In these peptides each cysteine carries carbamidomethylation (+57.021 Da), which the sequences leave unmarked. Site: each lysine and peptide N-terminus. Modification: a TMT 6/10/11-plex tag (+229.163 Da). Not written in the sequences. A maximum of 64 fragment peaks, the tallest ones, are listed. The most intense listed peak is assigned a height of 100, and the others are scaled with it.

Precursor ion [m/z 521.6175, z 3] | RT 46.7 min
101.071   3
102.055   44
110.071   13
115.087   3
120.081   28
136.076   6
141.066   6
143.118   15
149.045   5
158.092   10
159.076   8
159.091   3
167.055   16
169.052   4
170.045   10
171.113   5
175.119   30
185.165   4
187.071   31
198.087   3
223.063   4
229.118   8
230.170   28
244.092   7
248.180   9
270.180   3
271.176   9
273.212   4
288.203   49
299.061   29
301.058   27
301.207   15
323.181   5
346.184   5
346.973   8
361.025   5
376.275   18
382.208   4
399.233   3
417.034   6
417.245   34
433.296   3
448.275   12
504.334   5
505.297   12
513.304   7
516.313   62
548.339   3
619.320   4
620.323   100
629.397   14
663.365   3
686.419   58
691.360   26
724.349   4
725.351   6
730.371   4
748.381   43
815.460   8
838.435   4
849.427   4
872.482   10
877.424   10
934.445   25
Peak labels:
* 175.119 = y1
* 288.203 = y2
* 417.245 = y3
* 516.313 = y4
* 629.397 = y5
* 686.419 = y6
* 815.460 = y7
* 872.482 = y8
* 301.207 = b1
* 448.275 = b2
* 505.297 = b3
* 620.323 = b4
* 691.360 = b5
* 748.381 = b6
* 877.424 = b7
* 934.445 = b8
* 158.092 = y1-17
* 271.176 = y2-17
* 399.233 = y3-18
* 730.371 = b6-18
* 273.212 = a1
* 663.365 = a5
* 849.427 = a7
* 143.118 = int(GL-28)
* 159.076 = int(DA-28)
* 171.113 = int(GL)
* 187.071 = int(DA)
* 229.118 = int(VE)
* 244.092 = int(GDA)
* 270.180 = int(GLV)
* 102.055 = Imm-E
* 120.081 = Imm-F
* 230.170 = tag ion
Top candidate: AFGDAGEGLVELR
Assignment confidence: high, 99%
Elemental formula: C66[13C]4H112N17[15N]O22
Calculated mass: 1561.8303 Da
Bonds covered: 12 of 12
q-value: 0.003
Protein match: Prohibitin (I1E3K0)
Protein positions: 230-242
Neutral mass: 1561.831 Da

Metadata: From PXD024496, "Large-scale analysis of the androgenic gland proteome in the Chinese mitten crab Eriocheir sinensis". Sample source (organism): Eriocheir sinensis. Sample conditions: material: androgenic gland. Protease for the digest: trypsin. How were the spectra acquired? On Q Exactive HF, using HCD.